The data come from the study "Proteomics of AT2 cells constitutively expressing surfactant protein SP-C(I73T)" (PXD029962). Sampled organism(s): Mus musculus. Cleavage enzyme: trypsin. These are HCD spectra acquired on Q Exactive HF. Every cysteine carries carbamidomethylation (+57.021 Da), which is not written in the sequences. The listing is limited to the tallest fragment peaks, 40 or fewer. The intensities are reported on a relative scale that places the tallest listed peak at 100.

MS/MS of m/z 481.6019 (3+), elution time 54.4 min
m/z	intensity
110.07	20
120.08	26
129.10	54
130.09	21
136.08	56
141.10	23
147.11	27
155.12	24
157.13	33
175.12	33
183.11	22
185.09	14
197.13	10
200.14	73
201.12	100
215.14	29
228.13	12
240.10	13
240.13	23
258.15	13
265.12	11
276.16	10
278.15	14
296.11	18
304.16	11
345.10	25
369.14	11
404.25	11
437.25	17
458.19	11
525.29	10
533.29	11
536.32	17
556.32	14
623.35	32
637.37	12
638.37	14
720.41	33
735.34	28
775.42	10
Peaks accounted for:
mz,ion
129.10,y1-H2O
130.09,y1-NH3
147.11,y1
200.14,a2
228.13,b2
258.15,y2-H2O
276.16,y2
404.25,y3
533.29,y4
775.42,y6
Peptide: NIAIQQELEKEK
Posterior probability: 0.99
Modifications: none
Precursor mass error: +4.3 ppm
Backbone bonds with an ion: 6 of 11
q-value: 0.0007
Neutral mass: 1441.784 Da